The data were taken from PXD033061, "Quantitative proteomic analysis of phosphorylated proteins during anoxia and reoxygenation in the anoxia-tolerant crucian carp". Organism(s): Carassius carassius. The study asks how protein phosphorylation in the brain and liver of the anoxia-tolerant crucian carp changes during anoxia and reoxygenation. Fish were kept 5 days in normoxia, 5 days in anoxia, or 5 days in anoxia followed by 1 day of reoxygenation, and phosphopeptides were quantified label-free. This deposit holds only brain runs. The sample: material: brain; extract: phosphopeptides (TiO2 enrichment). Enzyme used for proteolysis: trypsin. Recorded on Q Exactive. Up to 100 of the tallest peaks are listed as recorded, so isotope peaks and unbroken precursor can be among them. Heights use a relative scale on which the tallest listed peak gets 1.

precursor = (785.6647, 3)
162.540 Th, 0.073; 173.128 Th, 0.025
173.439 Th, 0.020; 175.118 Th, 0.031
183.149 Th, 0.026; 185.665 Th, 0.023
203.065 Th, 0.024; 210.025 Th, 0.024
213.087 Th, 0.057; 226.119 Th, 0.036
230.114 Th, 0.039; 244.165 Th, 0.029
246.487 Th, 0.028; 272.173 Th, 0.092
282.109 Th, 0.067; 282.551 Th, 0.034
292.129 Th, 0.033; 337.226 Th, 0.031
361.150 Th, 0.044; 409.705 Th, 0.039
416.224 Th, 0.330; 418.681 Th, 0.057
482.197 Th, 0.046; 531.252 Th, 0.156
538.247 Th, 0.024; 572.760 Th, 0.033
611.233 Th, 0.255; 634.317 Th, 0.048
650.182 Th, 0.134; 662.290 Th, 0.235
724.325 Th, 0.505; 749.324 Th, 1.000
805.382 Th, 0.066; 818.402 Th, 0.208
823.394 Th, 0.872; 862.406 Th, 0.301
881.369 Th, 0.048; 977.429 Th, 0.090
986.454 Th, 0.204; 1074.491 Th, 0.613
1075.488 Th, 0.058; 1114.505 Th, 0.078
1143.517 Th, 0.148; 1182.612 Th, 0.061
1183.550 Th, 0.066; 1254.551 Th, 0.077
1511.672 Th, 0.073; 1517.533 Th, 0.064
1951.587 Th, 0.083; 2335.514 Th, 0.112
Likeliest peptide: TDHGAEIVYQS(+79.97)PDISMDGSPR 0.90
Modifications: phosphorylation on S11 | Molecular formula: C95H148N27O39PS | Calculated mass: 2353.9886 Da | Error: -6.9 ppm | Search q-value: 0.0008 | Neutral mass: 2353.972 Da
Matched peaks: 749.324 y7; 823.394 b8; 1074.491 y10; 724.325 b7; 416.224 y4; 862.406 y8; 611.233 b6; 662.290 y6; 986.454 b9; 531.252 y5; 1143.517 y11-H3PO4; 272.173 y2; 977.429 y9; 1114.505 b10; 805.382 b8-H2O; 1183.550 b11-H3PO4; 1075.488 y10 M+1; 213.087 internal PD; 482.197 b5; 292.129 internal YQ; 175.118 y1